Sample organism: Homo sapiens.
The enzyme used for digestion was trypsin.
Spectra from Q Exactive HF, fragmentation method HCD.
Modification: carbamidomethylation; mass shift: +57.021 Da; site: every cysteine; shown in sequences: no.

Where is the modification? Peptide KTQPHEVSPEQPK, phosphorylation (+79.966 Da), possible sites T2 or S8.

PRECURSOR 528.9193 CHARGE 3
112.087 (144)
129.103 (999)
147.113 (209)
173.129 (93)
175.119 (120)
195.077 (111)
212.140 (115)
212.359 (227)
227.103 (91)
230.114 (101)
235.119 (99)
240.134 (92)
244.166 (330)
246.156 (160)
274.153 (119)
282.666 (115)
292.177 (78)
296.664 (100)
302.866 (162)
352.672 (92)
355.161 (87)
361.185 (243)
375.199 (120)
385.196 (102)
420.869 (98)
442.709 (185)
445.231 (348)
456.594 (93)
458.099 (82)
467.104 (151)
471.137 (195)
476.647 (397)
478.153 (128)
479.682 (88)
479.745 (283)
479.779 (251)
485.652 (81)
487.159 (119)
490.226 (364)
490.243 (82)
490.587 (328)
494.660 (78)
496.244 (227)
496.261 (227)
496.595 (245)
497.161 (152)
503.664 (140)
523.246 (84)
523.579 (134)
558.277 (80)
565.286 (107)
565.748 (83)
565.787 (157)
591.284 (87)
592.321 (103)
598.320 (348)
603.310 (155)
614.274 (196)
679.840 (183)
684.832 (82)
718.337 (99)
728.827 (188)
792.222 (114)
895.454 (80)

Ion(s) b6²⁺ at 361.185, b5 at 592.321 and y10²⁺ at 614.274: match for S8, no match for T2. The site turns out to be S8: KTQPHEVS(+79.97)PEQPK.

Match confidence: 0.99
Ion assignments:
129.103: y1-H2O
445.231: b8-H3PO4²⁺
598.320: y5
244.166: y2
496.595: precursor-H3PO4³⁺+i
361.185: b6²⁺
496.261: precursor-H3PO4³⁺
147.113: y1
614.274: y10²⁺
728.827: y12²⁺
679.840: y12-H3PO4²⁺
523.579: precursor-NH3³⁺+i
212.140: b2-H2O
565.286: y10-H3PO4²⁺
592.321: b5
296.664: b5²⁺
352.672: b6-NH3²⁺
355.161: internal PEQ
523.246: precursor-NH3³⁺
565.748: y9²⁺
895.454: y8-H3PO4
558.277: b10-H3PO4²⁺